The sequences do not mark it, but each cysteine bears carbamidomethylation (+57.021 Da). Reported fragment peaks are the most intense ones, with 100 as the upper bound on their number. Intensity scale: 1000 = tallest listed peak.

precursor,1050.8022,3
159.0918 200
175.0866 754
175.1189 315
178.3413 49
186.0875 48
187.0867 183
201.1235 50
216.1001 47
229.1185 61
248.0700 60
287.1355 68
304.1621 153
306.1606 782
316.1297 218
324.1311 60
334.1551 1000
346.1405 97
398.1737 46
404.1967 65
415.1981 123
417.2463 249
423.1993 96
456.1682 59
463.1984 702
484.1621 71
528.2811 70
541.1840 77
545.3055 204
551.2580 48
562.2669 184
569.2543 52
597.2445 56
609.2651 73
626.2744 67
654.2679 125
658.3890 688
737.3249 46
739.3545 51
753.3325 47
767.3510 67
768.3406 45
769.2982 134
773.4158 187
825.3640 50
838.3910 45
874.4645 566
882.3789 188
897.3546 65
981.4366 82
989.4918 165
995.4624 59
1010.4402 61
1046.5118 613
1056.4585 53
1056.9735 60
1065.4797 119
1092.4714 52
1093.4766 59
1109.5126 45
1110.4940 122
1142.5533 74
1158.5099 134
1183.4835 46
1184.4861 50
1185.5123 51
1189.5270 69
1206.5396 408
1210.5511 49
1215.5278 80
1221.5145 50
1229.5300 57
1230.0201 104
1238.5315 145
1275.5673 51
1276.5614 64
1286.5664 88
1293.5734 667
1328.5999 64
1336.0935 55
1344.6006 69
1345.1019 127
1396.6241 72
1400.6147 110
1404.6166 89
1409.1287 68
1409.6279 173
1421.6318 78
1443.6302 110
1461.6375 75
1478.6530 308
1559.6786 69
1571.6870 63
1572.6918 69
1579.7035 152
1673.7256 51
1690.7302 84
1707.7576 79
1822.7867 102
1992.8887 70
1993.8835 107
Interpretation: FWEVICGEHGIDQTGQSCGDTDLQLER 0.99
Monoisotopic mass: 3149.3819 Da | Explained intensity: 76% | Species: Arabidopsis thaliana | Observed mass: 3149.385 Da | Order taken from the database: F1-W2, C6-E8
Peak identities:
175.1189 y1+
304.1621 y2+
417.2463 y3+
545.3055 y4+
658.3890 y5+
773.4158 y6+
874.4645 y7+
989.4918 y8+
1046.5118 y9+
1206.5396 y10+
1293.5734 y11+
1421.6318 y12+
1478.6530 y13+
1579.7035 y14+
1707.7576 y15+
1822.7867 y16+
1992.8887 y18+
1065.4797 y19++
1238.5315 y22++
1344.6006 y24++
1409.1287 y25++
334.1551 b2+
463.1984 b3+
562.2669 b4+
1158.5099 b9+
1215.5278 b10+
1328.5999 b11+
1443.6302 b12+
1571.6870 b13+
287.1355 y2-NH3+
528.2811 y4-NH3+
1189.5270 y10-NH3+
1275.5673 y11-H2O+
1404.6166 y12-NH3+
1461.6375 y13-NH3+
1690.7302 y15-NH3+
1056.9735 y19-NH3++
1229.5300 y22-H2O++
1230.0201 y22-NH3++
1286.5664 y23-NH3++
1336.0935 y24-NH3++
1400.6147 y25-NH3++
306.1606 a2+
186.0875 internal GQ
201.1235 internal EV-CO
216.1001 internal QS
229.1185 internal EV
248.0700 internal SC
316.1297 internal WE
324.1311 internal GEH
415.1981 internal WEV
423.1993 internal HGID
484.1621 internal CGEH
159.0918 immonium W
1276.5614 y11-H2O+ 13C
1345.1019 y24++ 13C
1409.6279 y25++ 13C
1572.6918 b13+ 13C
1993.8835 y18+ 13C

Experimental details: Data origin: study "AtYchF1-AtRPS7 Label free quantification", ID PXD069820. The sample originates from Arabidopsis thaliana. Sample details: material: whole seedlings; time: 11 days old. The proteins had been digested by trypsin. Instrument = Orbitrap Fusion Lumos; fragmentation = HCD.